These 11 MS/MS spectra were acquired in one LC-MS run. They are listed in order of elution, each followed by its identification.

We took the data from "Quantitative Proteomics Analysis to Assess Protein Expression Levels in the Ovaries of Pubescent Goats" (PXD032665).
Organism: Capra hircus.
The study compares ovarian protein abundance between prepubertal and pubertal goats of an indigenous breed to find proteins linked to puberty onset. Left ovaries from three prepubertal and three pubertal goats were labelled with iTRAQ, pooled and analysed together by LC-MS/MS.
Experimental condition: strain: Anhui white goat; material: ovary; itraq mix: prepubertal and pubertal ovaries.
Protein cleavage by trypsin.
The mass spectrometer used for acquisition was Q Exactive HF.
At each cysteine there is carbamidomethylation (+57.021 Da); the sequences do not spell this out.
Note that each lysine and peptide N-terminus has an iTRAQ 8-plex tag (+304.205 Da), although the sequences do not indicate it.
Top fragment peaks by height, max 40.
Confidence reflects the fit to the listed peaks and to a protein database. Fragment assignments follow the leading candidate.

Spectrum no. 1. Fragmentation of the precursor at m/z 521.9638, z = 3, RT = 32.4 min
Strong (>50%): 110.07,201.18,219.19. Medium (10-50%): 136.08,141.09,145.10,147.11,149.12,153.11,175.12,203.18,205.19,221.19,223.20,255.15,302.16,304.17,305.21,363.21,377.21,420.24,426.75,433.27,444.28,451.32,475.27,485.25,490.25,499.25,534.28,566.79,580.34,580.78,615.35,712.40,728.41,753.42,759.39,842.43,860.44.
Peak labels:
y1 +R	175.12
y5	615.35
y6 +P	712.40
b3 +RYE	753.42
b3²⁺	377.21
b4²⁺ +V	426.75
b5²⁺ +P	475.27
y2-NH3	255.15
imm Y	136.08
Call: RYEVPLETPR (fairly high)

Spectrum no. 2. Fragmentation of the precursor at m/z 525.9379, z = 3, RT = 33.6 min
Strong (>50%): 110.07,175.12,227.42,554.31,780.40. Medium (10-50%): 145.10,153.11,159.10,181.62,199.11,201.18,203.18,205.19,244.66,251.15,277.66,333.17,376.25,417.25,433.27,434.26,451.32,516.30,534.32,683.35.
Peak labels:
y1 +R	175.12
y3 +LE	417.25
y4 +H	554.31
y4²⁺	277.66
y5 +E	683.35
y6 +P	780.40
b1 +A	376.25
b2 +G	433.27
b3 +T	534.32
y5-H2O²⁺	333.17
b3-H2O	516.30
internal-HL	251.15
imm H	110.07
Call: AGTFDPEHLER (high)
From protein: Mitochondrial ribosomal protein L41 (MRPL41, A0A452E7R2) | Protein's organism: Capra hircus

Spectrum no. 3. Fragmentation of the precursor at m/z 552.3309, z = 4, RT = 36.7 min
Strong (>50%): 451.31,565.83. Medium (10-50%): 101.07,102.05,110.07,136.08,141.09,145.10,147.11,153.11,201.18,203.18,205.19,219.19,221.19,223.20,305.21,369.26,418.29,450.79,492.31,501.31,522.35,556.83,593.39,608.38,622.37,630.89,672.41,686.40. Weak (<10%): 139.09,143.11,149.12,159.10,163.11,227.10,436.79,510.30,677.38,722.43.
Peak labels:
y1 +K	451.31
y2 +A	522.35
y3 +A	593.39
y4 +E	722.43
b1²⁺ +K	369.26
b2²⁺ +Y	450.79
b3²⁺ +T	501.31
b4²⁺ +E	565.83
b5²⁺ +L	622.37
b6²⁺ +Q	686.40
b3-H2O²⁺	492.31
b4-H2O²⁺	556.83
imm Q	101.07
imm E	102.05
imm Y	136.08
whole tag	305.21
Call: KYTELQLEAAK (high)

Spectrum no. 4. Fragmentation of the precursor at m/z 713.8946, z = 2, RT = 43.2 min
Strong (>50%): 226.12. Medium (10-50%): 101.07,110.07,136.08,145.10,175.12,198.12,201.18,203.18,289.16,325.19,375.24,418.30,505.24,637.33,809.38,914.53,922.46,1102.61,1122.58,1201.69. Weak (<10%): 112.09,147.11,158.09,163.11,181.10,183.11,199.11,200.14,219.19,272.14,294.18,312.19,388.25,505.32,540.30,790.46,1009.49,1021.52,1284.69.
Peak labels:
y1 +R	175.12
y5	637.33
y7 +GD	809.38
y8 +I	922.46
y9 +V	1021.52
b2 +TV	505.32
b5 +IGD	790.46
y1-NH3	158.09
imm R-NH3	112.09
imm Y	136.08
Call: TVIGDYLGER (high)

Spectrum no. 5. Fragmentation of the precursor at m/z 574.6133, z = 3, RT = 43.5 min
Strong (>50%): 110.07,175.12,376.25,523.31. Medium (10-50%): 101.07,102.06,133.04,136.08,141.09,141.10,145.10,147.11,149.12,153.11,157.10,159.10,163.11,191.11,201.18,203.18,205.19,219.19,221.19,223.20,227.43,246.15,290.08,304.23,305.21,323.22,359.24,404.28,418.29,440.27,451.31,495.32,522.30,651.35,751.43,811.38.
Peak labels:
y1 +R	175.12
y2 +A	246.15
y3 +I	359.24
y4 +Y	522.30
y5 +E	651.35
y6 +C	811.38
b1 +A	376.25
b2 +F	523.31
b4 +LD	751.43
a2	495.32
imm E	102.06
imm C(cam)	133.04
imm Y	136.08
Call: AFLDCCEYIAR (high)

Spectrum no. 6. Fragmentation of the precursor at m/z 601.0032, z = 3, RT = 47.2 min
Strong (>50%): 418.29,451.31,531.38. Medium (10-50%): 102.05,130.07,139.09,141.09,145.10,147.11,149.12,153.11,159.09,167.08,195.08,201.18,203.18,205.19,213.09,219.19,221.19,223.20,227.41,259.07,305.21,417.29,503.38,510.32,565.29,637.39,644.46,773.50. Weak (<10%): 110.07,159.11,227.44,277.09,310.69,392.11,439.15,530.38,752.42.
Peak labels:
y1 +K	451.31
y2 +W	637.39
y3 +D	752.42
b1 +L	418.29
b2 +L	531.38
b3 +I	644.46
b4 +E	773.50
y2-NH3²⁺	310.69
a2	503.38
internal-EM(+15.99)-H2O	259.07
internal-EM(+15.99)	277.09
imm E	102.05
imm W	159.09
Call: LLIEM(+15.99)EDWK (high)
From protein: Fibrinogen beta chain (FGB, A0A452ENA3) | Protein's organism: Capra hircus

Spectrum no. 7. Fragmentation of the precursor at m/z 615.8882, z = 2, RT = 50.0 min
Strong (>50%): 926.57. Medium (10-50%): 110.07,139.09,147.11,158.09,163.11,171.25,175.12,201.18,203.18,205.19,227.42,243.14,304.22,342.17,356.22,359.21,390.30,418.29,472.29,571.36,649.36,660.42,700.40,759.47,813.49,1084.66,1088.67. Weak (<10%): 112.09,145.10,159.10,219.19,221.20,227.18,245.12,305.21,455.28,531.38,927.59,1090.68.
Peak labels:
y1 +R	175.12
y3 +PS	359.21
y4 +I	472.29
y5 +V	571.36
y6 +E	700.40
y7 +L	813.49
b1 +L	418.29
b2 +L	531.38
b3 +E	660.42
y1-NH3	158.09
y2-NH3	245.12
y3-NH3	342.17
a1	390.30
internal-LE	243.14
imm R-NH3	112.09
whole tag	305.21
Call: LLEVIPSR (high)
From protein: Peroxisomal bifunctional enzyme (EHHADH, A0A452E3C3) | Protein's organism: Capra hircus

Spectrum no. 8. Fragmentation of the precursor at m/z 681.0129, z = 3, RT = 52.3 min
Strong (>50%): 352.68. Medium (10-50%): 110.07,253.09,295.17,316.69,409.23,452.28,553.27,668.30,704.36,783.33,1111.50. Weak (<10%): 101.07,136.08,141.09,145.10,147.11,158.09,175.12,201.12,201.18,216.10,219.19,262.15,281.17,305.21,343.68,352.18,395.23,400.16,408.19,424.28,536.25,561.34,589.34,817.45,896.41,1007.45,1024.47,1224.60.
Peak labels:
y1 +R	175.12
y2 +S	262.15
y4 +QY	553.27
y5 +D	668.30
y6 +D	783.33
y7 +L	896.41
y8 +Q	1024.47
y9 +S	1111.50
y10 +L	1224.60
b1 +F	452.28
b2 +H	589.34
b2²⁺	295.17
b3 +D	704.36
b3²⁺	352.68
b4 +L	817.45
b4²⁺	409.23
y1-NH3	158.09
y3-NH3	408.19
y4-NH3	536.25
y8-NH3	1007.45
b3-H2O²⁺	343.68
a1	424.28
a2	561.34
internal-LS	201.12
internal-SQ	216.10
internal-HD	253.09
imm Q	101.07
imm H	110.07
imm Y	136.08
Call: FHDLLSQLDDQYSR (high)

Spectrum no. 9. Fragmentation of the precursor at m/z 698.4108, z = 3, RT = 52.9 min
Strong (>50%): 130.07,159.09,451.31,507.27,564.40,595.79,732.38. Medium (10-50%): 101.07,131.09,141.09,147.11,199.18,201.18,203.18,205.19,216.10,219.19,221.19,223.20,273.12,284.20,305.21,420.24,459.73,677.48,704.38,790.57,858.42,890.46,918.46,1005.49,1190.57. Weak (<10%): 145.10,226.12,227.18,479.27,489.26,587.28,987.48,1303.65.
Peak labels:
y1 +K	451.31
y2 +L	564.40
y3 +L	677.48
y4 +I	790.57
b1 +D	420.24
b2 +S	507.27
b4 +PQ	732.38
b5 +W	918.46
b6 +S	1005.49
b8 +QG	1190.57
b9 +L	1303.65
b2-H2O	489.26
b6-H2O	987.48
a2	479.27
a4	704.38
a5	890.46
internal-SQ	216.10
internal-PQ	226.12
internal-SQG	273.12
internal-GLI	284.20
imm Q	101.07
imm W	159.09
whole tag	305.21
Call: DSPQWSQGLILLK (high)

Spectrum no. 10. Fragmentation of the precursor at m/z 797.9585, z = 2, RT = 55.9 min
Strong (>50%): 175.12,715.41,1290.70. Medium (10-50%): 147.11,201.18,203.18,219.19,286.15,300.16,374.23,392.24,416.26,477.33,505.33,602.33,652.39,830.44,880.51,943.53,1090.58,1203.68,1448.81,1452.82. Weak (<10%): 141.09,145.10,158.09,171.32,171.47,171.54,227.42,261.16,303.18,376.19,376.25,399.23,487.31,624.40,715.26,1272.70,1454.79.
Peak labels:
y1 +R	175.12
y2 +Q	303.18
y3 +L	416.26
y5 +GE	602.33
y6 +L	715.41
y7 +D	830.44
y8 +L	943.53
y9 +F	1090.58
y10 +L	1203.68
b1 +S	392.24
b2 +L	505.33
b3 +F	652.39
b5 +LD	880.51
y1-NH3	158.09
y2-NH3	286.15
y3-NH3	399.23
b2-H2O	487.31
a2	477.33
a3	624.40
internal-LF	261.16
internal-LGE	300.16
internal-FLD	376.19
Call: SLFLDLGELQR (high)
From protein: Acyl-coenzyme A oxidase (ACOX3, A0A452EQC3) | Protein's organism: Capra hircus

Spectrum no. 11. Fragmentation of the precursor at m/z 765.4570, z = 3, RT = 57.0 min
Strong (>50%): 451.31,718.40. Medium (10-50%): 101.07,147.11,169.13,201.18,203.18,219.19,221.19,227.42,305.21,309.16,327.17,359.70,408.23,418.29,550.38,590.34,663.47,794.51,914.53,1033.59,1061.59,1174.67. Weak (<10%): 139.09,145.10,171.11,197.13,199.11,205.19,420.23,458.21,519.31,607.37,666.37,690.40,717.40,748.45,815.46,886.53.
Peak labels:
y1 +K	451.31
y2 +V	550.38
y3 +L	663.47
y4 +M	794.51
b1 +L	418.29
b3 +GD	590.34
b4 +Q	718.40
b5 +P	815.46
b6 +V	914.53
b7 +F	1061.59
b8 +L	1174.67
a4	690.40
a6	886.53
a7	1033.59
internal-PV-CO	169.13
internal-PT-CO	171.11
internal-PV	197.13
internal-PT	199.11
internal-PTQ-H2O	309.16
internal-PTQ	327.17
internal-PTQM	458.21
imm Q	101.07
whole tag	305.21
Call: LGDQPVFLPTQMLVK (fairly high)